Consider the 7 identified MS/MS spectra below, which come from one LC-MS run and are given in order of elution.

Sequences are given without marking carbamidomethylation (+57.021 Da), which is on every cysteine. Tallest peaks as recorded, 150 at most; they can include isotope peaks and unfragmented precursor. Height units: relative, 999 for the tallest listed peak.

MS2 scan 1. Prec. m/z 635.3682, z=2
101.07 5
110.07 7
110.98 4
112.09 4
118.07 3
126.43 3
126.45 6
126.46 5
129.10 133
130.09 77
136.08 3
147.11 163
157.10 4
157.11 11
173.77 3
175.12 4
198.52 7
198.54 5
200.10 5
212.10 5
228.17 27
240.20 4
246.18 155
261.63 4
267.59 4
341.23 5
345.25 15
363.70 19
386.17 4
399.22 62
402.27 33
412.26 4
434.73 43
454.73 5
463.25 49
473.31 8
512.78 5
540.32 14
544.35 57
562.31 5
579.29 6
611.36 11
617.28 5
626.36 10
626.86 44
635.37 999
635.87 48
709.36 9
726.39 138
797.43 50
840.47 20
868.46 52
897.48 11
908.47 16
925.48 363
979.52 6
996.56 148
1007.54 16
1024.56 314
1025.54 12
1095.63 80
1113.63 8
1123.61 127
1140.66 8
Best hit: RIAAQADAAGVVK, probability 99%
Formula: C54H96N18O17; Backbone bonds with an ion: 11 of 12; Residues the ladder does not order: I2-A3
Matched peaks: 101.07: immonium Q; 112.09: immonium R-NH3; 129.10: y1-H2O; 130.09: y1-NH3; 147.11: y1; 157.10: internal GV; 200.10: internal AQ; 228.17: y2-H2O; 246.18: y2; 341.23: b3; 345.25: y3; 363.70: b7²⁺; 386.17: internal AQAD; 399.22: b8²⁺; 402.27: y4; 412.26: b4; 434.73: b9²⁺; 454.73: b10-NH3²⁺; 463.25: b10²⁺; 473.31: y5; 512.78: b11²⁺; 540.32: b5; 544.35: y6; 562.31: b12²⁺; 611.36: b6; 626.36: parent-H2O²⁺; 626.86: parent-NH3²⁺; 635.37: parent²⁺; 635.87: parent²⁺+i; 709.36: b7-NH3; 726.39: b7; 797.43: b8; 840.47: y9-H2O; 868.46: b9; 897.48: a10; 908.47: b10-NH3; 925.48: b10; 996.56: a11; 1007.54: b11-NH3; 1024.56: b11; 1095.63: y12-H2O; 1113.63: y12; 1123.61: b12

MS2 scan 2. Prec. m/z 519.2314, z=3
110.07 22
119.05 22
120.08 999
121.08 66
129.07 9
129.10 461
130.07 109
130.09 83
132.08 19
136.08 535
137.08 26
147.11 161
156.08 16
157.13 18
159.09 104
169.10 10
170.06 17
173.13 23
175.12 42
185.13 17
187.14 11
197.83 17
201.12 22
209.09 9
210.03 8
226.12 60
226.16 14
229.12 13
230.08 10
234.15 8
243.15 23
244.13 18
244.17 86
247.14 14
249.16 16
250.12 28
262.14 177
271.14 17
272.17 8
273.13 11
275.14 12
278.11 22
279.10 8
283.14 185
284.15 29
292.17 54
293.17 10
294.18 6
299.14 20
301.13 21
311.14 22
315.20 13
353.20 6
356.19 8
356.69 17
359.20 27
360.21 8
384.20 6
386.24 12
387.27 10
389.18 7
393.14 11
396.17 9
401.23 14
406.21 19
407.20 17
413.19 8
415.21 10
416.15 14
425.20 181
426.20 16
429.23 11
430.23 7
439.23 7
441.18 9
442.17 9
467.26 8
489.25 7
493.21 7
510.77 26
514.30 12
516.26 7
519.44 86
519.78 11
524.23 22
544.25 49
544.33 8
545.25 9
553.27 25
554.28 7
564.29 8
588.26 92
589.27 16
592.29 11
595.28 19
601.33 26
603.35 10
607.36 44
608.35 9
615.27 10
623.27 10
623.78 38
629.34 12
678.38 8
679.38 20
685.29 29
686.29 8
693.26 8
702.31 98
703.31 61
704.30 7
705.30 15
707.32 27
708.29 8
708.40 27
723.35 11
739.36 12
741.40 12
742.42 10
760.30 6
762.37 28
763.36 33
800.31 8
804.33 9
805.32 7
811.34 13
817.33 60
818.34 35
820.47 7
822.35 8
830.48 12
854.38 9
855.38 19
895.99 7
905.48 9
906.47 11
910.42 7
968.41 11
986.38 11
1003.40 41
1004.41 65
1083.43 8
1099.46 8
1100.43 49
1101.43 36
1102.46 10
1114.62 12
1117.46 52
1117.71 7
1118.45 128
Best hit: FYKNWDNYYDK, probability 99%
Formula: C75H94N16O21; Backbone bonds with an ion: 9 of 10; Residues the ladder does not order: F1-Y2
Matched peaks: 120.08: immonium F; 121.08: immonium F+i; 129.10: y1-H2O; 130.09: y1-NH3; 136.08: immonium Y; 137.08: immonium Y+i; 147.11: y1; 159.09: immonium W; 230.08: internal DN; 243.15: internal KN; 244.13: y2-H2O; 250.12: internal NY-CO; 262.14: y2; 273.13: internal NW-CO; 278.11: internal NY; 279.10: internal YD; 283.14: a2; 284.15: a2+i; 292.17: internal YK; 293.17: internal YK+i; 301.13: internal NW; 311.14: b2; 393.14: internal DNY; 406.21: internal YKN; 407.20: y3-H2O; 425.20: y3; 426.20: y3+i; 429.23: internal KNW; 439.23: b3; 441.18: internal NYY; 493.21: y7-H2O²⁺; 553.27: b4; 554.28: b4+i; 588.26: y4; 589.27: y4+i; 592.29: internal YKNW; 623.27: y9²⁺; 685.29: y5-NH3; 686.29: y5-NH3+i; 702.31: y5; 703.31: y5+i; 705.30: b10²⁺; 739.36: b5; 800.31: y6-NH3; 817.33: y6; 818.34: y6+i; 854.38: b6; 986.38: y7-NH3; 1003.40: y7; 1099.46: y8-H2O; 1100.43: y8-NH3; 1101.43: y8-NH3+i; 1117.46: y8

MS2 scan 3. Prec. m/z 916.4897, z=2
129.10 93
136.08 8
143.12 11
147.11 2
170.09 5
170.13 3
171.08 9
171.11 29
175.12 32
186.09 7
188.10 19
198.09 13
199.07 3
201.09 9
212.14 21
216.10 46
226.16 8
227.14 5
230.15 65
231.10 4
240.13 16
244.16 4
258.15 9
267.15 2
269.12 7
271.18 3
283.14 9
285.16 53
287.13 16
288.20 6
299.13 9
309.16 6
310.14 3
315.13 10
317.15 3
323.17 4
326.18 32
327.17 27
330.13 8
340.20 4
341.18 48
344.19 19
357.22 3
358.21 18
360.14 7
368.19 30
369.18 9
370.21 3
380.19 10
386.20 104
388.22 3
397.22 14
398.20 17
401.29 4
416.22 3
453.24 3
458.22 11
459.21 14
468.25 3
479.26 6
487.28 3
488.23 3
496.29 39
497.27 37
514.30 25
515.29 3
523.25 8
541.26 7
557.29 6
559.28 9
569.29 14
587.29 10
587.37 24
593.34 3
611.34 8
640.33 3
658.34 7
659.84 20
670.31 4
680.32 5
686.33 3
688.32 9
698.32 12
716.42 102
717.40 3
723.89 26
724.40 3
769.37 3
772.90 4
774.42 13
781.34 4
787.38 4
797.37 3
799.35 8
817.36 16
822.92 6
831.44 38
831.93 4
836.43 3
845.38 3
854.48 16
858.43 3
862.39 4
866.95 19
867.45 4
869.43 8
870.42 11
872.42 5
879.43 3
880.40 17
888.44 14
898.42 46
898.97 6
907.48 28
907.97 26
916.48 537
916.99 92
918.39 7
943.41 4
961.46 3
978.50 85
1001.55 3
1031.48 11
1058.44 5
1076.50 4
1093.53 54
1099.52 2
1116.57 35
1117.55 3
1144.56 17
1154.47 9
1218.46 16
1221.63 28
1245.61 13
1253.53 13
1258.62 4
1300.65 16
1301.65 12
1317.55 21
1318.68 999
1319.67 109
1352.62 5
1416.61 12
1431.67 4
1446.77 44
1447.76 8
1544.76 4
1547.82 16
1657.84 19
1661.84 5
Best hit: VANTKPKDFDEWILR, probability 99%
Formula: C84H130N22O24; Backbone bonds with an ion: 14 of 14; Residues the ladder does not order: none
Matched peaks: 143.12: a2; 171.11: b2; 175.12: y1; 186.09: internal AN; 212.14: internal TK-H2O; 226.16: internal KP; 230.15: internal TK; 267.15: b3-H2O; 269.12: internal ANT-H2O; 271.18: y2-NH3; 285.16: b3; 287.13: internal ANT; 288.20: y2; 326.18: internal NTK-H2O; 341.18: internal PKD; 344.19: internal NTK; 358.21: a4; 368.19: b4-H2O; 369.18: b4-NH3; 386.20: b4; 401.29: y3; 496.29: b5-H2O; 497.27: b5-NH3; 514.30: b5; 587.37: y4; 593.34: b6-H2O; 659.84: y10²⁺; 716.42: y5; 723.89: y11²⁺; 724.40: y11²⁺+i; 772.90: b13²⁺; 774.42: y12²⁺; 822.92: y13-NH3²⁺; 831.44: y6; 854.48: b8; 866.95: y14²⁺; 867.45: y14²⁺+i; 907.48: parent-H2O²⁺; 907.97: parent-NH3²⁺; 916.48: parent²⁺; 916.99: parent²⁺+i; 978.50: y7; 1001.55: b9; 1076.50: y8-NH3; 1093.53: y8; 1116.57: b10; 1221.63: y9; 1245.61: b11; 1318.68: y10; 1446.77: y11; 1447.76: y11+i; 1547.82: y12; 1657.84: b14
Further peaks fit a co-eluting peptide: ASGTVVVCDSGDFATM[Oxidation]AK, 2+, precursor 916.41. Ions: 147.11: y1; 216.10: b3; 317.15: b4; 416.22: b5; 1058.44: y10; 1317.55: y12; 1416.61: y13

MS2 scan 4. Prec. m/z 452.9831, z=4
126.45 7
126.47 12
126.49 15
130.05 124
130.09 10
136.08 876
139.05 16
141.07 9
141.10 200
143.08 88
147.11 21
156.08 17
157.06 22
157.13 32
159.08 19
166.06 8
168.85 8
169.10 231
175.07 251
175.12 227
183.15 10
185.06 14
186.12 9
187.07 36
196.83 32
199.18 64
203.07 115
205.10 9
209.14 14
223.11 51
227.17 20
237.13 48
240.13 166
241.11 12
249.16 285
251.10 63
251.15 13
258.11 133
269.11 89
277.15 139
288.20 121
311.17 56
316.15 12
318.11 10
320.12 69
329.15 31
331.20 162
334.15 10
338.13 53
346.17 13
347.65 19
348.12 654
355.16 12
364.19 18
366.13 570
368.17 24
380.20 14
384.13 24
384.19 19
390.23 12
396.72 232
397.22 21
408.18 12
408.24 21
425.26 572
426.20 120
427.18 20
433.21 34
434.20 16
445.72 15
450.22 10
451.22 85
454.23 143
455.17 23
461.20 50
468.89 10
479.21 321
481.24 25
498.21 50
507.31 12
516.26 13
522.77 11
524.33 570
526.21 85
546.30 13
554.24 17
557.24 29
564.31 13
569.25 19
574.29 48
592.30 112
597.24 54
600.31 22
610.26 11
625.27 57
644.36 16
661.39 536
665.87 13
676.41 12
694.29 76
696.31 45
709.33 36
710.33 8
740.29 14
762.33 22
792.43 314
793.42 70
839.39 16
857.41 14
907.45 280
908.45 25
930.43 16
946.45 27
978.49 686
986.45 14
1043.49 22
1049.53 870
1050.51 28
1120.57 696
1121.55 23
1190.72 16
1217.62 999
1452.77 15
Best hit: DSYILPAAADMHVHLR, probability 99%
Formula: C80H125N23O23S; Backbone bonds with an ion: 14 of 15; Residues the ladder does not order: D1-S2
Matched peaks: 136.08: immonium Y; 141.10: internal PA-CO; 143.08: internal AA; 159.08: internal AD-CO; 169.10: internal PA; 175.07: a2; 175.12: y1; 185.06: b2-H2O; 187.07: internal AD; 199.18: internal IL-CO; 203.07: b2; 209.14: internal HV-CO; 223.11: internal SY-CO; 227.17: internal IL; 237.13: internal HV; 240.13: internal PAA; 241.11: internal MH-CO; 249.16: internal YI-CO; 251.10: internal SY; 251.15: internal HL; 258.11: internal AAD; 269.11: internal MH; 277.15: internal YI; 288.20: y2; 311.17: internal PAAA; 318.11: internal ADM; 329.15: internal AAAD; 331.20: y5²⁺; 338.13: a3; 346.17: internal SYI-H2O; 348.12: b3-H2O; 364.19: internal SYI; 366.13: b3; 368.17: internal MHV; 384.13: internal DMH; 396.72: y6²⁺; 397.22: y6²⁺+i; 408.24: y3-NH3; 425.26: y3; 426.20: internal PAAAD; 445.72: y7-NH3²⁺; 451.22: a4; 455.17: internal ADMH; 461.20: b4-H2O; 479.21: b4; 507.31: y4-NH3; 516.26: y9-H2O²⁺; 524.33: y4; 557.24: internal PAAADM; 574.29: b5-H2O; 592.30: b5; 600.31: y11-H2O²⁺; 644.36: y5-NH3; 661.39: y5; 792.43: y6; 907.45: y7; 978.49: y8; 1049.53: y9; 1120.57: y10; 1217.62: y11

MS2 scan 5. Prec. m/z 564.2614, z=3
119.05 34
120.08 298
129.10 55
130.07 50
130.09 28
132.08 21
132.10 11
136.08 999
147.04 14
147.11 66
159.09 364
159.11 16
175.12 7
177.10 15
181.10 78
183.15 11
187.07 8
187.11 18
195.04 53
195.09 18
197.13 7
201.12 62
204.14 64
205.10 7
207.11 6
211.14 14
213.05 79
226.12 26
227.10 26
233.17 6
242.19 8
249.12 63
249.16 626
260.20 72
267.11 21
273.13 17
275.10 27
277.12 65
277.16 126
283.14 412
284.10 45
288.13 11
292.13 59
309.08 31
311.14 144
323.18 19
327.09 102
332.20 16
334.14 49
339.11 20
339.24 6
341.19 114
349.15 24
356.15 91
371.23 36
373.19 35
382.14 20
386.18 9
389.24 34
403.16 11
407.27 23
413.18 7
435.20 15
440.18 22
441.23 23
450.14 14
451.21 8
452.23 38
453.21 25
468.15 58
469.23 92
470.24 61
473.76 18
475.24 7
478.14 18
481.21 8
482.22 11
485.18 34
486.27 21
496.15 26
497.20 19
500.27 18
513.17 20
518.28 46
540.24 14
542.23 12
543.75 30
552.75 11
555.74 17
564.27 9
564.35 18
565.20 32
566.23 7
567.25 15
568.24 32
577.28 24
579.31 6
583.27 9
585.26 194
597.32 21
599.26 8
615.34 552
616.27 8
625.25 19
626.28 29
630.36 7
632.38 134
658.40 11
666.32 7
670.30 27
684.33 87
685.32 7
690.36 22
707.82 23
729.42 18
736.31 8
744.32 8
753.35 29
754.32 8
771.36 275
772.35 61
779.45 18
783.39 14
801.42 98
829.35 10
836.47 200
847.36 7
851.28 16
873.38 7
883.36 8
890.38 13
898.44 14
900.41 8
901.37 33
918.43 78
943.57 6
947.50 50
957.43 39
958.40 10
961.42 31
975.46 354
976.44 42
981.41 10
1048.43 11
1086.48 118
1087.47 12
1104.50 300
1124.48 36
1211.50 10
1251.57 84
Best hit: YIYFEGFSVDEHGK, probability 99%
Formula: C80H107N17O24; Backbone bonds with an ion: 11 of 13; Residues the ladder does not order: Y1-I2, D10-E11
Matched peaks: 120.08: immonium F; 129.10: y1-H2O; 130.09: y1-NH3; 136.08: immonium Y; 147.11: y1; 177.10: internal GF-CO; 187.07: internal EG; 187.11: y2-NH3; 195.09: internal HG; 204.14: y2; 205.10: internal GF; 249.12: internal FE-CO; 249.16: a2; 267.11: internal EH; 277.12: internal FE; 277.16: b2; 283.14: internal YF-CO; 311.14: internal YF; 323.18: y3-H2O; 334.14: internal FEG; 341.19: y3; 382.14: internal DEH; 386.18: y7²⁺; 440.18: internal YFE; 451.21: y8-NH3²⁺; 452.23: y4-H2O; 453.21: y4-NH3; 481.21: internal FEGF; 497.20: internal YFEG; 543.75: y10-H2O²⁺; 552.75: y10²⁺; 564.27: parent³⁺; 567.25: y5-H2O; 568.24: y5-NH3; 585.26: y5; 626.28: y11²⁺; 666.32: y6-H2O; 684.33: y6; 707.82: y12²⁺; 753.35: y7-H2O; 771.36: y7; 918.43: y8; 975.46: y9; 1086.48: y10-H2O; 1087.47: y10-NH3; 1104.50: y10; 1251.57: y11
Further peaks fit a co-eluting peptide: YQGFPQFIK, 2+, precursor 564.30. Ions: 260.20: y2; 292.13: b2; 349.15: b3; 407.27: y3; 632.38: y5; 779.45: y6; 836.47: y7

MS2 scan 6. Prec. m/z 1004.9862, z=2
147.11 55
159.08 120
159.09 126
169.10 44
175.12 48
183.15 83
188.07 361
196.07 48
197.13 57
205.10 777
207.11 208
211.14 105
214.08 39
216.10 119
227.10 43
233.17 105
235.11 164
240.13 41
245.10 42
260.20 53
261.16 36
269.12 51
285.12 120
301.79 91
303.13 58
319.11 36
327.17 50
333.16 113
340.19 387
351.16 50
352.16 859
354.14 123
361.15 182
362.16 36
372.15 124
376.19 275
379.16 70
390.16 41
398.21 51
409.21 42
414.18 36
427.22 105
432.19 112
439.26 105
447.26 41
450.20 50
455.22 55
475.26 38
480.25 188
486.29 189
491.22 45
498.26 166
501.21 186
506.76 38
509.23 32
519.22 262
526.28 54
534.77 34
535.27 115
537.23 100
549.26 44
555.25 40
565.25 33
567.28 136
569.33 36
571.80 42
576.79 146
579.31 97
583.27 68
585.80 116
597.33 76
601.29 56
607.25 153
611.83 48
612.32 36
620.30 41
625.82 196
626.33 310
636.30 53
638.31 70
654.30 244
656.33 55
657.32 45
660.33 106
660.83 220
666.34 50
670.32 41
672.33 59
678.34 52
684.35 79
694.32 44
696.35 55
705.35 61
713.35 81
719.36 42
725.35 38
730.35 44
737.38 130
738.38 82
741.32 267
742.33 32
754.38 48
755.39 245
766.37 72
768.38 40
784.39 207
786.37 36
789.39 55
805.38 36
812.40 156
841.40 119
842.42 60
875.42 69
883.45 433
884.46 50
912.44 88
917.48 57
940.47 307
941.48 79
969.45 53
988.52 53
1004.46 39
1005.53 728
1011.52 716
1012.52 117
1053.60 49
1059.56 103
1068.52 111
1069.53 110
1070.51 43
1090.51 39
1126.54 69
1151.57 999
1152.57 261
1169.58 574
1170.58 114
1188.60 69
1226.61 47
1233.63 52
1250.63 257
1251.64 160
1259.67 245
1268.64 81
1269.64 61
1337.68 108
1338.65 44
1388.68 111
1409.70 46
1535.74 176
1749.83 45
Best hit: VPLESASAGAGAGTVSAGSSFW, probability 99%
Formula: C88H133N23O31; Backbone bonds with an ion: 15 of 21; Residues the ladder does not order: V1-P2, L3-E4, S16-S20
Matched peaks: 159.08: internal SA; 159.09: immonium W; 183.15: internal PL-CO; 197.13: b2; 205.10: y1; 207.11: internal SF-CO; 211.14: internal PL; 216.10: internal SAG; 235.11: internal SF; 303.13: internal SAGS; 340.19: internal PLE; 352.16: y2; 379.16: internal GSSF; 427.22: internal PLES; 439.26: b4; 498.26: internal PLESA; 526.28: b5; 565.25: y5-H2O; 569.33: a6; 579.31: b6-H2O; 597.33: b6; 666.34: b7-H2O; 684.35: b7; 737.38: b8-H2O; 738.38: b8-H2O+i; 741.32: y7; 742.33: y7+i; 755.39: b8; 812.40: b9; 883.45: b10; 884.46: b10+i; 940.47: b11; 941.48: b11+i; 1011.52: b12; 1012.52: b12+i; 1068.52: b13; 1069.53: b13+i; 1151.57: b14-H2O; 1152.57: b14-H2O+i; 1169.58: b14; 1170.58: b14+i; 1250.63: b15-H2O; 1251.64: b15-H2O+i; 1268.64: b15; 1269.64: b15+i; 1337.68: b16-H2O

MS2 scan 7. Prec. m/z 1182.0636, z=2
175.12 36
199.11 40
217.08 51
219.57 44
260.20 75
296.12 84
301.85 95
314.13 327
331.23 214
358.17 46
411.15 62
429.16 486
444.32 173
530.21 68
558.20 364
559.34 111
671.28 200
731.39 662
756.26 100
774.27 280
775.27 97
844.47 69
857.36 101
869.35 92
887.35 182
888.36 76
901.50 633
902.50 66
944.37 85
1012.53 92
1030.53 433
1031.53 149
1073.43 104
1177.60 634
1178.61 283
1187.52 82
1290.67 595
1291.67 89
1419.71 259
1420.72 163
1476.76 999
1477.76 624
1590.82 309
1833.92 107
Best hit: TDPTDDELGELFEGIGDDIAIK, probability 99%
Formula: C102H159N23O41; Backbone bonds with an ion: 16 of 21; Residues the ladder does not order: T1-D2, T4-D5, D6-E7, G16-D17, I21-K22
Matched peaks: 199.11: internal PT; 217.08: b2; 260.20: y2; 296.12: b3-H2O; 314.13: b3; 331.23: y3; 429.16: internal DPTD; 444.32: y4; 530.21: b5; 558.20: internal PTDDE; 559.34: y5; 671.28: internal PTDDEL; 731.39: y7; 756.26: b7-H2O; 774.27: b7; 844.47: y8; 869.35: b8-H2O; 887.35: b8; 888.36: b8+i; 901.50: y9; 902.50: y9+i; 944.37: b9; 1012.53: y10-H2O; 1030.53: y10; 1031.53: y10+i; 1073.43: b10; 1177.60: y11; 1178.61: y11+i; 1290.67: y12; 1291.67: y12+i; 1419.71: y13; 1420.72: y13+i; 1476.76: y14; 1477.76: y14+i; 1833.92: y17

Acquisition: The sample was taken from Sordaria macrospora. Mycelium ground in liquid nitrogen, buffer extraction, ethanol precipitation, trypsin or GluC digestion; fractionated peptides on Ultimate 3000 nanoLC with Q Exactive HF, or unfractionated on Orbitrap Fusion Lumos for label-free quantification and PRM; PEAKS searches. Sample conditions: strain: R19027 (wild type); genotype: wild type; genome: PRJNA391581; material: mycelium; time: 7 days; medium: BMM liquid medium; method: trypsin digestion, pH 8. Digestion enzyme: trypsin.